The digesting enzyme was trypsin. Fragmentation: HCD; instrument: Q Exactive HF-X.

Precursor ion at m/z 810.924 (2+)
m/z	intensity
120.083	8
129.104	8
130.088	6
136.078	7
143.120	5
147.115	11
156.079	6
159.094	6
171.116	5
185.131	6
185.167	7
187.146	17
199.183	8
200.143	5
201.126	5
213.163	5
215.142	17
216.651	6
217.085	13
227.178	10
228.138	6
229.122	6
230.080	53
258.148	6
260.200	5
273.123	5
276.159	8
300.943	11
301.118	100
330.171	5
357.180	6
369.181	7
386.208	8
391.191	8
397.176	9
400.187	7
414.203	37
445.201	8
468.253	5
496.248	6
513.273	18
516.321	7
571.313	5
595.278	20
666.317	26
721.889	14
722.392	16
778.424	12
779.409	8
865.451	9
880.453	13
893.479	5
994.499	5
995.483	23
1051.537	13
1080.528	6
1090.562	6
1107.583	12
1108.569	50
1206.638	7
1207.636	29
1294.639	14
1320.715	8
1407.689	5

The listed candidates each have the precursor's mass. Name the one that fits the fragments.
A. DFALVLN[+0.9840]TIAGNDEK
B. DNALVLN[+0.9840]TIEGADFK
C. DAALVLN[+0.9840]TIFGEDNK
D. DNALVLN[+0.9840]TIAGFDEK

The peptide is DNALVLN[+0.9840]TIAGFDEK (D). b and y ion matches: 2 for A, 12 for B, 1 for C and 14 for D.

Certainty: near certain, 99%
Fragment matches:
imm F	120.083
y1-H2O+	129.104
y1-NH3+	130.088
y1+	147.115
internal-AL	185.131
internal-LV-CO	185.167
internal-TI-CO	187.146
internal-LN[+0.9840]-CO	201.126
internal-LV	213.163
internal-TI	215.142
internal-N[+0.9840]T	217.085
internal-LN[+0.9840]	229.122
b2+	230.080
y2-H2O+	258.148
a3+	273.123
y2+	276.159
b3+	301.118
internal-LN[+0.9840]T	330.171
a4+	386.208
y3+	391.191
b4-NH3+	397.176
b4+	414.203
b5-NH3+	496.248
b5+	513.273
y5+	595.278
y6+	666.317
y7+	779.409
y8+	880.453
y9+	995.483
y10-H2O+	1090.562
y10+	1108.569
y11+	1207.636
y12+	1320.715